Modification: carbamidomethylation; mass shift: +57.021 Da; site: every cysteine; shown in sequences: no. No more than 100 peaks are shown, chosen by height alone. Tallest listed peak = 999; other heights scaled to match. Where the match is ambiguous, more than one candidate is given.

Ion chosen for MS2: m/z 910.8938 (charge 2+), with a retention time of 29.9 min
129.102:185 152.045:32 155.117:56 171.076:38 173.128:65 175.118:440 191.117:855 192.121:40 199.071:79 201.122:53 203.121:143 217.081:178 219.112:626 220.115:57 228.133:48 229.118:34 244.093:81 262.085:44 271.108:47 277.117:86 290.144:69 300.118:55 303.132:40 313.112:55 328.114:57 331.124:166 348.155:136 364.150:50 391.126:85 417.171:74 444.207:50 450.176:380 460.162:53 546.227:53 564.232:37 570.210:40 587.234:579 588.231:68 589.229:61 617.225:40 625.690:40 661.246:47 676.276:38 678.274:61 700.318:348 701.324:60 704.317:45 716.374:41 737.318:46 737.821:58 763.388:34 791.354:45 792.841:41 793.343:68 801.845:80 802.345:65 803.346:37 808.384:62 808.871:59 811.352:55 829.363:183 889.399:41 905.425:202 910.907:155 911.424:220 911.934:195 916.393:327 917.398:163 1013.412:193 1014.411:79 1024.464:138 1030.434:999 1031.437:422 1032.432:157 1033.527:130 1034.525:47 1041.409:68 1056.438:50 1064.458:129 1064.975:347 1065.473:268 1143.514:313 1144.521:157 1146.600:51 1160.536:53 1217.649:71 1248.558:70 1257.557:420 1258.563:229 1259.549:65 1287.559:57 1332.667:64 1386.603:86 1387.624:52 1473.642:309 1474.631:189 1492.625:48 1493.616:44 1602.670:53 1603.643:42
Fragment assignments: 175.12 y1, 290.14 y2, 450.18 y3, 587.23 y4, 700.32 y5, 829.36 y6, 916.39 y7, 1030.43 y8, 1143.51 y9, 1257.56 y10, 1386.60 y11, 1473.64 y12, 737.32 y12++, 1602.67 y13, 801.85 y13++, 219.11 b2, 348.16 b3, 564.23 b5, 678.27 b6, 791.35 b7, 570.21 y4-NH3, 811.35 y6-H2O, 1013.41 y8-NH3, 792.84 y13-H2O++, 417.17 b4-H2O, 546.23 b5-H2O, 661.25 b6-NH3, 191.12 a2, 199.07 internal ES-H2O, 217.08 internal ES, 228.13 internal NI, 244.09 internal EN, 277.12 internal FE, 313.11 internal SEN-H2O, 331.12 internal SEN, 364.15 internal FES, 444.21 internal SENI, 192.12 a2 isotope, 220.12 b2 isotope, 701.32 y5 isotope, 737.82 y12++ isotope, 793.34 y13-H2O++ isotope, 802.35 y13++ isotope, 917.40 y7 isotope, 1014.41 y8-NH3 isotope, 1031.44 y8 isotope, 1032.43 y8 2nd isotope, 1144.52 y9 isotope, 1258.56 y10 isotope
Hits:
#1 AFESENINSEIHCDR (confidence 99%)
Modifications: only the fixed ones
Molecular formula: C74H113N23O29S
Calculated mass: 1819.7795 Da
Precursor error: -3.6 ppm
Taxon: Homo sapiens
Looks chimeric with: TCEVDALKGTNESLER/2 at m/z 911.43, with 262.09 b2, 391.13 b3, 905.43 y8, 1033.53 y9, 1217.65 y11, 1332.67 y12

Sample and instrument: In terms of species, the sample is from Homo sapiens. Conditions of this sample: clinical group: rheumatoid arthritis; material: CD14+ monocytes; treatment: tocilizumab; time: 4 months; method: LC-MS/MS Q Exactive. Fragmented using HCD.